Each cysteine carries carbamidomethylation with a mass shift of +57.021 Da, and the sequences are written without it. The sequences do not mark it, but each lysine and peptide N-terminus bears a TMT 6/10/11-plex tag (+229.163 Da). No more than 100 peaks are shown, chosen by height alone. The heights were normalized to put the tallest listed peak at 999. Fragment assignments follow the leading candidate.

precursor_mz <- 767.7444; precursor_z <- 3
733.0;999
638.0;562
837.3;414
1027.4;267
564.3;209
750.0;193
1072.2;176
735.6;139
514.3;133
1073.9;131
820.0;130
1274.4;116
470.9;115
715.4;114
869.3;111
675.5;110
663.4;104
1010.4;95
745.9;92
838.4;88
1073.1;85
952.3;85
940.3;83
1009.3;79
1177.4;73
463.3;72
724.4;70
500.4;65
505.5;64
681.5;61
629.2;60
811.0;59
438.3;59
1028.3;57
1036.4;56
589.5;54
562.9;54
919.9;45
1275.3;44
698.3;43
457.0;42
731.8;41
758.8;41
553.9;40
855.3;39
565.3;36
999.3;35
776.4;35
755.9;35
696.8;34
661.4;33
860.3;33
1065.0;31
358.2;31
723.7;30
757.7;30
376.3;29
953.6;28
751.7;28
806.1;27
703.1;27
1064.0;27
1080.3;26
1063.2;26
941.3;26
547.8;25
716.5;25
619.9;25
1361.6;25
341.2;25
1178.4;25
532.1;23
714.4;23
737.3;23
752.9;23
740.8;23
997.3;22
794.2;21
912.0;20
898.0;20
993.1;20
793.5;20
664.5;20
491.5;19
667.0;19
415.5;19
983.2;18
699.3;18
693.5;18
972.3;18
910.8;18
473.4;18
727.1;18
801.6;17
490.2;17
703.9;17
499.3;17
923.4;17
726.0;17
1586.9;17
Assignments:
  564.3 y3
  663.4 y4
  837.3 y6
  952.3 y7
  1177.4 y9
  1274.4 y10
  638.0 y10++
  1361.6 y11
  993.1 y16++
  715.4 b4
  940.3 b6
  470.9 b6++
  1027.4 b7
  514.3 b7++
  562.9 b8++
  675.5 b10++
  733.0 b11++
  776.4 b12++
  820.0 b13++
  869.3 b14++
  919.9 b15++
  698.3 b4-NH3
  1010.4 b7-NH3
  565.3 y3 isotope
  664.5 y4 isotope
  699.3 b4-NH3 isotope
  716.5 b4 isotope
  838.4 y6 isotope
  941.3 b6 isotope
  1028.3 b7 isotope
  1178.4 y9 isotope
  1275.3 y10 isotope
ID: SRQNPQSPPQDSSVTSK 0.99
Elemental formula: C90[13C]8H163N27[15N]2O34 | Theoretical neutral mass: 2300.2126 Da | Precursor mass error: -0.5 ppm | Explained intensity: 60% | Bond coverage: 11 of 16 | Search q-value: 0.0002 | Protein's organism: Homo sapiens | Measured neutral mass: 2300.211 Da | Residues the ladder does not order: R2-N4, P5-Q6, P9-Q10, S16-K17

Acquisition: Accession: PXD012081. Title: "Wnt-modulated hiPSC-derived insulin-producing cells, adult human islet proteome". Taxon: Homo sapiens. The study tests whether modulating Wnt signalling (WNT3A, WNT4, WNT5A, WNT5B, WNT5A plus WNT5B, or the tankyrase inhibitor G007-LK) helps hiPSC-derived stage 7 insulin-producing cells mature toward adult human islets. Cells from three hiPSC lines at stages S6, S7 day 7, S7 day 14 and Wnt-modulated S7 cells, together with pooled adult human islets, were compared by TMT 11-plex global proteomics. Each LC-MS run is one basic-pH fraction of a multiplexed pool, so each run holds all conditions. Sample details: run type: fraction series; material: hiPSC-derived pancreatic endocrine cells and adult pancreatic islets (mixed in TMT pool); extract: basic pH reversed-phase peptide fraction. The enzyme used for digestion was trypsin. Fragment spectra were generated by CID and measured on Orbitrap Fusion. Fragments were measured at unit resolution, so match them within 0.5 m/z.